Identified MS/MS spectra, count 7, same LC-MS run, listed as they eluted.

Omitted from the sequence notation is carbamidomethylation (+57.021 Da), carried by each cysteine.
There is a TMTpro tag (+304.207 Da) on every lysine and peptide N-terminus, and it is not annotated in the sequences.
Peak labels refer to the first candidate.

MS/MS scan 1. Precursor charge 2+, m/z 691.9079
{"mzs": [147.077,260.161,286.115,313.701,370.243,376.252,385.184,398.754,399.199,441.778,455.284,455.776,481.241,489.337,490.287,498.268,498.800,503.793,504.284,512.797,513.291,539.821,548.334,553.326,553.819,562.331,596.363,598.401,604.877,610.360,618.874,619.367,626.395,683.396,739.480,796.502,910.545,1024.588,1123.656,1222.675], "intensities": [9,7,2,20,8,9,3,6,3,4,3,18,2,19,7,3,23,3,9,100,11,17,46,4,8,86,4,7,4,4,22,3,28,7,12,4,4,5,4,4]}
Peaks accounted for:
y1: 147.08
y2: 260.16
y9++: 504.28
b1: 376.25
b2: 489.34
b3: 626.40
b4: 739.48
b5: 796.50
b5++: 398.75
b6: 910.55
b6++: 455.78
b7: 1024.59
b7++: 512.80
b8: 1123.66
b8++: 562.33
b9++: 618.87
b7-H2O++: 503.79
b8-H2O++: 553.33
b8-NH3++: 553.82
b9-NH3++: 610.36
a3: 598.40
precursor-NH3++: 683.40
internal GNN: 286.12
internal GNNV: 385.18
internal LGNN: 399.20
Ranking:
- ALHLGNNVLQ - 0.99
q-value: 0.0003 | Protein's organism: Mus musculus | Observed mass: 1381.801 Da

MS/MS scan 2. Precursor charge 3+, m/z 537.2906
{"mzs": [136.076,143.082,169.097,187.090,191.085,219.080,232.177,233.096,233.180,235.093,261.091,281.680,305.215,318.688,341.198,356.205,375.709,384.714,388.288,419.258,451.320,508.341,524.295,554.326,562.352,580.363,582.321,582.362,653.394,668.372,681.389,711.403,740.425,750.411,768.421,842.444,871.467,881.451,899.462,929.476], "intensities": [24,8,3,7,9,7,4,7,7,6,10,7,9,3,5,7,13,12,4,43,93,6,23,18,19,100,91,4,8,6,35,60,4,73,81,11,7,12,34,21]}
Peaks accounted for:
y1: 451.32
y2: 580.36
y3: 711.40
y3++: 356.21
y4: 842.44
y5: 929.48
b1: 419.26
b2: 582.32
b3: 681.39
b4: 768.42
b5: 899.46
y2-H2O: 562.35
y2-H2O++: 281.68
b4-H2O: 750.41
b5-H2O: 881.45
a2: 554.33
a3: 653.39
a4: 740.43
a5: 871.47
internal SM-CO: 191.09
internal SM: 219.08
internal ME-CO: 233.10
internal ME: 261.09
imm Y: 136.08
cleaved tag: 305.22
Ranking:
- NYVSMMEK - 0.99
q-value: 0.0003 | Protein's organism: Mus musculus | Observed mass: 1608.850 Da

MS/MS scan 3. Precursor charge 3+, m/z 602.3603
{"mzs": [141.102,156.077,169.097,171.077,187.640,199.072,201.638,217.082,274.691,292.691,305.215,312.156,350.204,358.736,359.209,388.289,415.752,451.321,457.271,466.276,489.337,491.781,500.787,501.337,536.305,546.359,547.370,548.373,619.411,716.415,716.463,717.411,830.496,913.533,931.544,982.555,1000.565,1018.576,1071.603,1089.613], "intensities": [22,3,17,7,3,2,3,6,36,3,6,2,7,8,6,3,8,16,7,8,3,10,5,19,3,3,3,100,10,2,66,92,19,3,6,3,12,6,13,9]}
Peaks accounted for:
y1: 451.32
y2: 548.37
y2++: 274.69
y3: 619.41
y4: 716.46
y4++: 358.74
b2: 501.34
b4: 717.41
b5: 830.50
b6: 931.54
b7: 1018.58
b8: 1089.61
b6-H2O: 913.53
b7-H2O: 1000.57
b8-H2O: 1071.60
internal AP-CO: 141.10
internal AP: 169.10
internal TD-H2O: 199.07
internal TD: 217.08
cleaved tag: 305.22
Ranking:
- PVTDLTSAPAPK - 0.99
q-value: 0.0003 | Protein's organism: Mus musculus | Observed mass: 1804.059 Da

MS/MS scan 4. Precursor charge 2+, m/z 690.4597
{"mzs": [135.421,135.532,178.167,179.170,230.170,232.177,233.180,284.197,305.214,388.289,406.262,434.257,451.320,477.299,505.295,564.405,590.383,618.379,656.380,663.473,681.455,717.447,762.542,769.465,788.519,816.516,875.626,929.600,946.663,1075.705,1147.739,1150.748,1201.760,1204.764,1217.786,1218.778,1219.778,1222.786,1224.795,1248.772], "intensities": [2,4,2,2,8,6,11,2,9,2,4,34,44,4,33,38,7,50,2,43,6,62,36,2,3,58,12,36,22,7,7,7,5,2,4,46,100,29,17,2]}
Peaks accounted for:
y1: 451.32
y2: 564.41
y3: 663.47
y4: 762.54
y5: 875.63
y6: 946.66
b1: 434.26
b2: 505.30
b3: 618.38
b4: 717.45
b5: 816.52
b6: 929.60
a1: 406.26
a2: 477.30
a3: 590.38
a5: 788.52
precursor-H2O++: 681.46
internal AIV: 284.20
cleaved tag: 305.21
Ranking:
- EAIVVIK - 0.99
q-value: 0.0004 | Protein's organism: Mus musculus | Observed mass: 1378.905 Da

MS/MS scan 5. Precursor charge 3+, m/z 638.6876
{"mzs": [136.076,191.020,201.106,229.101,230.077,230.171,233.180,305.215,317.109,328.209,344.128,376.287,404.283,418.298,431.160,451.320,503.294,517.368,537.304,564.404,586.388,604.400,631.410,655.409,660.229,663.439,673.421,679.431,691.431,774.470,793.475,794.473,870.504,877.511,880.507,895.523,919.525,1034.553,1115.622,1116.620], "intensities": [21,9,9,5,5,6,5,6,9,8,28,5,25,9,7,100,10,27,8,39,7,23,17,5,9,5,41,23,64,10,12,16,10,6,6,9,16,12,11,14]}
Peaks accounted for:
y1: 451.32
y2: 564.40
y3: 679.43
y4: 793.48
y5: 880.51
b1: 404.28
b2: 517.37
b3: 604.40
b4: 691.43
b6: 919.53
b7: 1034.55
b3-H2O: 586.39
b4-H2O: 673.42
a1: 376.29
a4: 663.44
internal PM-CO: 201.11
internal PM: 229.10
internal ND: 230.08
internal DSN: 317.11
internal PMD: 344.13
internal SPMD: 431.16
internal PMDSND: 660.23
cleaved tag: 305.22
Ranking:
- VLSSPMDSNDLK - 0.99
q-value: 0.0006 | Protein's organism: Mus musculus | Observed mass: 1913.041 Da

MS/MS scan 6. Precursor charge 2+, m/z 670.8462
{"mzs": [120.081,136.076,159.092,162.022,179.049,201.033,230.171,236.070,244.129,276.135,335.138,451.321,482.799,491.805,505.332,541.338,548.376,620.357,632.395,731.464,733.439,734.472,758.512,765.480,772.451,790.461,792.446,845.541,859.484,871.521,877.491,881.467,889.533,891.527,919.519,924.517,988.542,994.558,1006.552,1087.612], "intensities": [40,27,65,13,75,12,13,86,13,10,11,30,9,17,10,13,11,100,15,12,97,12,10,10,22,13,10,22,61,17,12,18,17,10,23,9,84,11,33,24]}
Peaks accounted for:
y1: 179.05
y2: 236.07
y3: 335.14
b2: 505.33
b3: 620.36
b4: 733.44
b5: 919.52
b6: 1006.55
b6-H2O: 988.54
b7-H2O: 1087.61
a5: 891.53
internal SVG: 244.13
imm W: 159.09
Ranking:
- SIDIWSVGC - 0.99
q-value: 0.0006 | Observed mass: 1339.678 Da

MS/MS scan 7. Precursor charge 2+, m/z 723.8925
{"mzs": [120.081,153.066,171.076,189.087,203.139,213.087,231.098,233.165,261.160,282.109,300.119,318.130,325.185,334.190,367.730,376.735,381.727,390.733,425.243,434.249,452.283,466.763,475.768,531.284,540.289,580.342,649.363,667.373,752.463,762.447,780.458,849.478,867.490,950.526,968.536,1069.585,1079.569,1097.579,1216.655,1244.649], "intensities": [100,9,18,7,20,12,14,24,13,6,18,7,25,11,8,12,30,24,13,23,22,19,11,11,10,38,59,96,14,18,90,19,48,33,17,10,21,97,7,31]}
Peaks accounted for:
y2: 203.14
b1: 452.28
b2: 580.34
b3: 667.37
b4: 780.46
b5: 867.49
b6: 968.54
b7: 1097.58
b8: 1244.65
b3-H2O: 649.36
b4-H2O: 762.45
b5-H2O: 849.48
b6-H2O: 950.53
b7-H2O: 1079.57
a4: 752.46
a7: 1069.59
a8: 1216.66
internal ST-H2O: 171.08
internal ST: 189.09
internal TE-H2O: 213.09
internal TE: 231.10
internal FL-CO: 233.17
internal FL: 261.16
internal STE-H2O: 300.12
internal STE: 318.13
imm F: 120.08
Ranking:
- FQSISTEFLA - 0.99
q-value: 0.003 | Protein's organism: Mus musculus | Observed mass: 1445.770 Da

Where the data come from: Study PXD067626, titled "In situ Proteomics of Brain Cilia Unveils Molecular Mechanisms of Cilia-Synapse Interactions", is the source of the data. Source organism: Mus musculus. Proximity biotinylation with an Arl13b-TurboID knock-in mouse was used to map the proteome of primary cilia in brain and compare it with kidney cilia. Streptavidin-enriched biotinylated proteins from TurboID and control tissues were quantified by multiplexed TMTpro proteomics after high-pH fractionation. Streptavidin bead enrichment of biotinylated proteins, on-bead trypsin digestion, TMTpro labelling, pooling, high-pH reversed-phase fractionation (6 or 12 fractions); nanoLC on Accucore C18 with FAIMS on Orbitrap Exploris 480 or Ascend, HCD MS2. The peptides come from proteins digested with trypsin. Ion dissociation was performed by HCD.